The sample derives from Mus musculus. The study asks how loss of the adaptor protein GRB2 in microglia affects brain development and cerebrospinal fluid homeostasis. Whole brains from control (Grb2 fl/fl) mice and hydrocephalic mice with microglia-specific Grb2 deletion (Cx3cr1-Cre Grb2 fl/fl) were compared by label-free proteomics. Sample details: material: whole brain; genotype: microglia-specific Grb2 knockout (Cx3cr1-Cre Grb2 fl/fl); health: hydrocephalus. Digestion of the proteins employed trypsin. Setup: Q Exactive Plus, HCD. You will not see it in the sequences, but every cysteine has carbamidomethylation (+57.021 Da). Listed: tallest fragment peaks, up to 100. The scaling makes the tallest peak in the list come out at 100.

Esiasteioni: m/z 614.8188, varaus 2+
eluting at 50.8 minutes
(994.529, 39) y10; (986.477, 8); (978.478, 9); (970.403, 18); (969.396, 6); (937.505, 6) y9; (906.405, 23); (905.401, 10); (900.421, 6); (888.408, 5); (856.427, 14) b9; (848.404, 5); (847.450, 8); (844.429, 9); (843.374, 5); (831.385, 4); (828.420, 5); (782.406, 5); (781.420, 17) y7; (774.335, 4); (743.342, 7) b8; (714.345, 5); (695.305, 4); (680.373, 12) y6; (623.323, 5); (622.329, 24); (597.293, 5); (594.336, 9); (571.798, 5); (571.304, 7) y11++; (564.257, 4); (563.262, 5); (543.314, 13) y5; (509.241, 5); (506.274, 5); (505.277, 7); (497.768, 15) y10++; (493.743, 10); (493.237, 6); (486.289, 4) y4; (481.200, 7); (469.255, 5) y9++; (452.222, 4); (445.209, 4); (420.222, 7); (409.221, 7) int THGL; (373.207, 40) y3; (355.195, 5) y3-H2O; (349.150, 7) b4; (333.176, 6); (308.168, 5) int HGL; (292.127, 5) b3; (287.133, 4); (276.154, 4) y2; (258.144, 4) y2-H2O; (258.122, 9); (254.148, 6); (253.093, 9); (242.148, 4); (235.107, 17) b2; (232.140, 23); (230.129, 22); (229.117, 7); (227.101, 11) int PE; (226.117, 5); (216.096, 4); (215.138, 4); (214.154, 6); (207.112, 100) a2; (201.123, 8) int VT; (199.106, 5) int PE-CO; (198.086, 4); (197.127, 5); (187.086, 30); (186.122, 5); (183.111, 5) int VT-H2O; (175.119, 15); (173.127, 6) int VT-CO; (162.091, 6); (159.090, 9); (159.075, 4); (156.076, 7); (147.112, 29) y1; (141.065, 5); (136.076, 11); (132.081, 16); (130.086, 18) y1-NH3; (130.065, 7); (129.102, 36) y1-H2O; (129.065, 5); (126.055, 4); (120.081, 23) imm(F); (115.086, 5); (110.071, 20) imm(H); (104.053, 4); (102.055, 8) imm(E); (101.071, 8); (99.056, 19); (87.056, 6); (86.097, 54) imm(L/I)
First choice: SFGGVTHGLPEK
Assignment confidence: confident, 99%
Alternative assignments: n/a
Modifications: none
Elemental formula: C55H85N15O17
Calculated mass: 1227.6248 Da
Precursor mass error: -1.4 ppm
Cleavages seen: 11 of 11
Neutral mass: 1227.623 Da
Residues whose order the peaks leave open: none